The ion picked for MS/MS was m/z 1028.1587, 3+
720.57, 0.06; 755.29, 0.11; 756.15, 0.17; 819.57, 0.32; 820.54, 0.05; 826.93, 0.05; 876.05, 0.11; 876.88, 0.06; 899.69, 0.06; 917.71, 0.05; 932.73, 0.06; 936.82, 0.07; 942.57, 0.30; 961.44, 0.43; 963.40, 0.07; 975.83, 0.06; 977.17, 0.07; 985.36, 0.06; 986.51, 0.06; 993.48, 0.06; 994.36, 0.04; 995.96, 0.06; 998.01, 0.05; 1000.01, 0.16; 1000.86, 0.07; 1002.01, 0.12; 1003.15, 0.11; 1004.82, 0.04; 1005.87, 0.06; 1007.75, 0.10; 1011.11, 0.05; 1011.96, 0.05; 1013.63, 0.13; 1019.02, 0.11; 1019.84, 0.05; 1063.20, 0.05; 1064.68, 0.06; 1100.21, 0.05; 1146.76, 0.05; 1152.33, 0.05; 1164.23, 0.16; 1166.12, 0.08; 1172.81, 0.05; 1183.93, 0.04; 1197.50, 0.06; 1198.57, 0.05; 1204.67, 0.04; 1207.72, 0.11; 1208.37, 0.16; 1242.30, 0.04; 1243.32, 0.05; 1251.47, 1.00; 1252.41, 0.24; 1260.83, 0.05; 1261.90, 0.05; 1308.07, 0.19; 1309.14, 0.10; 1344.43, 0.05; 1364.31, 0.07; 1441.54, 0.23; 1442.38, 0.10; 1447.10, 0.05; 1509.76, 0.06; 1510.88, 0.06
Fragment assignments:
ion	m/z
y13^2	819.57
y14^2 +L	876.05
y20^2	1208.37
y21^2 +S	1251.47
y22^2 +L	1308.07
y24^3 +PL	942.57
y25^2 +G	1441.54
y25^3	961.44
b8 or y12^2	755.29
Rank 1: SIGPLLSSSDN[Deamidated]FLLKPQNYDNSEEEER
Reliability: 35%
Other contenders: SIGPLLSSSDNFLLKPQN[Deamidated]YDNSEEEER, 25%; SIGPLLSSSDNFLLKPQNYDN[Deamidated]SEEEER, 5%; SIGPLLSSSDNFLLKPQ[Deamidated]NYDNSEEEER, 5%
These differ only in where the modification sits.
Precursor neutral mass: 3081.454 Da

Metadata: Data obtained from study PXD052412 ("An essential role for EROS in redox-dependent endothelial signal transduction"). The biological source of the sample is Homo sapiens. Sample conditions: strain: HUVEC; material: cells. The peptides come from proteins digested with trypsin. Instrument and fragmentation method: LTQ Orbitrap Elite, CID. Fragments were measured at unit resolution, so match them within 0.5 m/z.